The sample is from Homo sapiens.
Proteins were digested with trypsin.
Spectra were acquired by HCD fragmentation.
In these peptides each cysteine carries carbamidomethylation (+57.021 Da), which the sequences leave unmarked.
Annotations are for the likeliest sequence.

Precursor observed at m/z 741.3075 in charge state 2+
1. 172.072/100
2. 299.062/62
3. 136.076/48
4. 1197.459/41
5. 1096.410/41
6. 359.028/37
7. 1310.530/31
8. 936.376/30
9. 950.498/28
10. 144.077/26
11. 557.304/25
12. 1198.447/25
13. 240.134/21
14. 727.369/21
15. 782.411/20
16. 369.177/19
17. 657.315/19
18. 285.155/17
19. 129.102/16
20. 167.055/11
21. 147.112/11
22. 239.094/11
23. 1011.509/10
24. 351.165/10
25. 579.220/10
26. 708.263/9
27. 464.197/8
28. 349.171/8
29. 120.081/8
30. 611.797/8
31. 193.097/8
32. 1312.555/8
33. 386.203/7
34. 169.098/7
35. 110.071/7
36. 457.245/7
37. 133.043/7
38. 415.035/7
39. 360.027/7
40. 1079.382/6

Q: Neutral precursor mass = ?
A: Subtract 1.00728 from the m/z and multiply the result by 2: 1480.600 Da.

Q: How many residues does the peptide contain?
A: 12 amino acid residues.

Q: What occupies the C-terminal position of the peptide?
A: That is lysine (K).

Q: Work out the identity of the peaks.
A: 147.112 y1 +K; 349.171 y3 +SD; 464.197 y4 +D; 579.220 y5 +D; 708.263 y6 +E; 936.376 y8 +DL; 1096.410 y9 +C; 1197.459 y10 +T; 1310.530 y11 +L; 172.072 b1 +(carb)-Q; 285.155 b2 +L; 386.203 b3 +T; 129.102 y1-H2O; 1079.382 y9-NH3; 369.177 b3-NH3; 144.077 a1; 133.043 immonium C(cam)

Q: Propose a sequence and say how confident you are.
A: (carb)-QLTCDLEDDSDK
Estimated confidence: almost certain
Competing matches: none

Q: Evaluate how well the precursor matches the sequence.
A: Taking 741.3067 as the calculated m/z, the error equals +1.1 ppm.

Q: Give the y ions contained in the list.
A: y1, y3, y4, y5, y6, y8, y9, y10 and y11.

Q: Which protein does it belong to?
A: MAX gene-associated protein (MGA, Q8IWI9), residues 1292 to 1303.